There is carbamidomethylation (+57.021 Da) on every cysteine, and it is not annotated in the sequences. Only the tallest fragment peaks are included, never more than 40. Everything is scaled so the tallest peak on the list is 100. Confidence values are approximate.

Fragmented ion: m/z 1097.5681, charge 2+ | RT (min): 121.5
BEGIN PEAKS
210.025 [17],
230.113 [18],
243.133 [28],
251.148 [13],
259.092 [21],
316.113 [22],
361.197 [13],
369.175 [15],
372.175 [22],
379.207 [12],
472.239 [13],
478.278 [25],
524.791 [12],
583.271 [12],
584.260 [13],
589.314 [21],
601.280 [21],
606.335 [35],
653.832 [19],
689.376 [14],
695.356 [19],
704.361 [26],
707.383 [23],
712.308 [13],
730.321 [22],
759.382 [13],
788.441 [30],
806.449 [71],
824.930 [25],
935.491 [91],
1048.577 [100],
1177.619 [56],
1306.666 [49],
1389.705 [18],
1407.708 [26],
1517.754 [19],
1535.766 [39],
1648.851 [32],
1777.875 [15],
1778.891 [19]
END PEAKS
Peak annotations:
internal QT 230.113
internal EI 243.133
b2 251.148
internal EE 259.092
internal EEG 316.113
b3-H2O 361.197
internal EIE 372.175
b3 379.207
internal ETQL 472.239
b4 478.278
b9++ 524.791
b10++ 589.314
b5 606.335
b11++ 653.832
b6-H2O 689.376
b12-H2O++ 695.356
b12++ 704.361
b6 707.383
b13-H2O++ 759.382
b7-H2O 788.441
b7 806.449
b14++ 824.930
b8 935.491
b9 1048.577
b10 1177.619
b11 1306.666
b12-H2O 1389.705
b12 1407.708
b13-H2O 1517.754
b13 1535.766
b14 1648.851
b15 1777.875
b15 isotope 1778.891
Shortlist:
* HLQVQTVEIEETQLEEGVL - 99%
Mods: none
Molecular formula: C95H156N24O35
Precursor mass error: +2.3 ppm
Explained intensity: 89%
Cleavages seen: 14 of 18
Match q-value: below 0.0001
Organism: Pseudomonas aeruginosa
Residues whose order the peaks leave open: H1-L2, E16-L19

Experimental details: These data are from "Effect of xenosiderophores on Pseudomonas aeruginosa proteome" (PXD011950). Derived from Pseudomonas aeruginosa PAO1. Experimental condition: strain: PAO1; material: cell lysate; medium: iron-starvation medium. The peptides result from digestion with trypsin. Note that the instrument was Q Exactive.